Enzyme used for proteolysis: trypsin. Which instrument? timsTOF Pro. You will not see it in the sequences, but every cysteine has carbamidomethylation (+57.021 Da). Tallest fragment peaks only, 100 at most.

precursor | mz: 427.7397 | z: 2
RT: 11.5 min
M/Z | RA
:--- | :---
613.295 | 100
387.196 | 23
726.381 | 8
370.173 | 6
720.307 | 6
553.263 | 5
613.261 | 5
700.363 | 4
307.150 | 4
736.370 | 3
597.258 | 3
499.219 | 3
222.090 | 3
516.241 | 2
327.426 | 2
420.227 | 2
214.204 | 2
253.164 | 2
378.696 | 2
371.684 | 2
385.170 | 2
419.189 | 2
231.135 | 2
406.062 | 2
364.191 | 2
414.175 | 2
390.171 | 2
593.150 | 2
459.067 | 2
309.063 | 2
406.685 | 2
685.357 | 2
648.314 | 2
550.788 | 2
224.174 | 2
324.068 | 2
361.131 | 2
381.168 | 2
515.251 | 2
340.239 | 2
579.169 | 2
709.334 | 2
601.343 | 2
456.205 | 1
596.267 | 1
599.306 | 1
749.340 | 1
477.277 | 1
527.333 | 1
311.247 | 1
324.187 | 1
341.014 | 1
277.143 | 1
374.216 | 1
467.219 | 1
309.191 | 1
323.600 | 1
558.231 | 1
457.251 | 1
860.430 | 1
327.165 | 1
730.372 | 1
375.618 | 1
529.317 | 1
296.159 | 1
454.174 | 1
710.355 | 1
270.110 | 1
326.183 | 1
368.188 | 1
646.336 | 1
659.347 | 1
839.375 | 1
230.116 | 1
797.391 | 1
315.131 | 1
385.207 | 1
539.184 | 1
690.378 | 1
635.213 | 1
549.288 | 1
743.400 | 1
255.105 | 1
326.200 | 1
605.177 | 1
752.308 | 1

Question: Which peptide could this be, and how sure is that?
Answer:
* KIPEPDR (95%)

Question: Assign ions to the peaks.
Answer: 613.30 (y5), 387.20 (y3), 726.38 (y6), 370.17 (y3-NH3), 307.15 (y5²⁺), 499.22 (y4-NH3), 516.24 (y4), 224.17 (b2-H2O), 596.27 (y5-NH3), 311.25 (a3)

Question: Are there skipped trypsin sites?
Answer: Yes, 1: after K1.

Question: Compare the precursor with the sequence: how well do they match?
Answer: Taking 427.7402 as the calculated m/z, the error equals -1.1 ppm.